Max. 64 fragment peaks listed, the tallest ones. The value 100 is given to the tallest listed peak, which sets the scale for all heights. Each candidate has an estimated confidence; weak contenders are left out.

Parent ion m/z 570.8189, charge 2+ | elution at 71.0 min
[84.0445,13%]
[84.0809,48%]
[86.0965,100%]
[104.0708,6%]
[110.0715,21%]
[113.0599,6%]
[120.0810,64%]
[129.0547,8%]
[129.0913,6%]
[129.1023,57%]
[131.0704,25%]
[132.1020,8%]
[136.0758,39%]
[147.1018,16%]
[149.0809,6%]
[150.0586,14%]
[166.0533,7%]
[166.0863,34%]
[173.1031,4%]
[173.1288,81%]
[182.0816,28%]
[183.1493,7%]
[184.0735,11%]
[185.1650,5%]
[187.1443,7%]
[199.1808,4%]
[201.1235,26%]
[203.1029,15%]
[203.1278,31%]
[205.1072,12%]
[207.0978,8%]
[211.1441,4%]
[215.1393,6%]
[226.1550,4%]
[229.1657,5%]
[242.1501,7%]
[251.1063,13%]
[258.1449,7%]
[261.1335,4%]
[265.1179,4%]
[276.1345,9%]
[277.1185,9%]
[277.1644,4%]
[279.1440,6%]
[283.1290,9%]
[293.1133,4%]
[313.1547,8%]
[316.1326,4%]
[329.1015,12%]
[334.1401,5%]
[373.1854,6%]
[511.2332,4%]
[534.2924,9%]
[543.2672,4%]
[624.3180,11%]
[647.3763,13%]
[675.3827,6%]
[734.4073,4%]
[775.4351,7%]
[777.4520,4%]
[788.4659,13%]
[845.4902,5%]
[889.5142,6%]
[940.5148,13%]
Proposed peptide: SIYEKLIQF (98%)
Chemical formula: C55H85N11O15
Calculated mass: 1139.6227 Da
Precursor mass error: +0.5 ppm
Intensity explained: 48%
Backbone bonds with an ion: 4 of 8
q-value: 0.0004
Protein match: SAP30-binding protein (SAP30BP, Q9UHR5)
Residues: 163-171
Observed mass: 1139.623 Da
Residues whose order the peaks leave open: S1-I2, E4-L6, I7-Q8
Fragment assignments: 86.0965 = imm L/I, 173.1288 = a2, 120.0810 = imm F, 84.0809 = imm K-NH3, 136.0758 = imm Y, 166.0863 = y1, 201.1235 = b2, 84.0445 = imm E-H2O, 940.5148 = y7, 534.2924 = IYEK internal, 276.1345 = y2-H2O, 277.1185 = y2-NH3, 734.4073 = b6, 777.4520 = y6

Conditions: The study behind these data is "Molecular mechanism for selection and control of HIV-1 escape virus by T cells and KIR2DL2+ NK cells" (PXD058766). The study covers Homo sapiens and Human immunodeficiency virus 1. Recorded for this sample: strain: CD4.221-C*12:02; material: B lymphoblastoid cells; treatment: HIV-1 NL4-3 PolV472A infection; genotype: virus Pol V472A mutant; time: 3 days post infection; extract: HLA class I peptides (W6/32 immunoprecipitation); fraction: even fraction pool. Keep in mind that nobody digested this sample with a protease before measuring it. Instrument: Q Exactive HF.